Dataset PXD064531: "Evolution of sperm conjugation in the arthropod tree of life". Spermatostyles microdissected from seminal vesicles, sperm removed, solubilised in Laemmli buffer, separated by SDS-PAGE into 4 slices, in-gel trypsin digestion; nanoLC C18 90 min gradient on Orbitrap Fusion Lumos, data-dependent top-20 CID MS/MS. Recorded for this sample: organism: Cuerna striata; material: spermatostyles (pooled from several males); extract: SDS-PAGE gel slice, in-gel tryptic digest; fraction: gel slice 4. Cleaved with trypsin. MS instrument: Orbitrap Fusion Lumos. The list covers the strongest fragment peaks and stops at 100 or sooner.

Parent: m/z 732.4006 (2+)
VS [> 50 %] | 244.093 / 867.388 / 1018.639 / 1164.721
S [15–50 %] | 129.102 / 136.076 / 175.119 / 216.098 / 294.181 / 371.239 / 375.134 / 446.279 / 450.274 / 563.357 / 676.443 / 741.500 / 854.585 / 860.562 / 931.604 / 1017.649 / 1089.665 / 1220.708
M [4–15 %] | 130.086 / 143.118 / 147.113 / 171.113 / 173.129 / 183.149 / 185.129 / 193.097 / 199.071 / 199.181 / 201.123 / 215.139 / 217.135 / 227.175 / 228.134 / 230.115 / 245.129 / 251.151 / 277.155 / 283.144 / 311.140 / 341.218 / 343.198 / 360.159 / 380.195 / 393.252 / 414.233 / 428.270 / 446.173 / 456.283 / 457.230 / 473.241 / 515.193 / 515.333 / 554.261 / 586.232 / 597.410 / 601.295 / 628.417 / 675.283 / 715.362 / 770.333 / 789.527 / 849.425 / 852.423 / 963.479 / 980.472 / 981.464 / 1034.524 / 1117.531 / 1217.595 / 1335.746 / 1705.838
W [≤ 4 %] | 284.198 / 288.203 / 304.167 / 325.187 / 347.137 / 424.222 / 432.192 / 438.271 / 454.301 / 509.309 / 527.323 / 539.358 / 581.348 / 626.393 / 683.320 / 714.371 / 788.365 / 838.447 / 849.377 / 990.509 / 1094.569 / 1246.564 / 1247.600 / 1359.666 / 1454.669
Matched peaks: 129.102 = y1-H2O+, 130.086 = y1-NH3+, 143.118 = int LG-CO, 147.113 = y1+, 171.113 = int LG, 185.129 = int AI, 199.181 = int IL-CO, 216.098 = a2+, 227.175 = int IL, 230.115 = int ASA, 244.093 = b2+, 277.155 = y2-NH3+, 284.198 = int LLG, 294.181 = y2+, 304.167 = int GVF, 343.198 = int SAAI, 347.137 = a3+, 375.134 = b3+, 393.252 = y3+, 446.173 = b4+, 450.274 = y4+, 515.193 = b5-H2O+, 563.357 = y5+, 586.232 = b6-H2O+, 675.283 = b7+, 676.443 = y6+, 788.365 = b8+, 789.527 = y7+, 860.562 = y8+, 931.604 = y9+, 1018.639 = y10+, 1089.665 = y11+, 1220.708 = y12+, 1335.746 = y13+
Peptide call: (cam)-ADMASAAILLGVFK, moderate, 80% or something unlisted, very low, 20%
Measured neutral mass: 1462.787 Da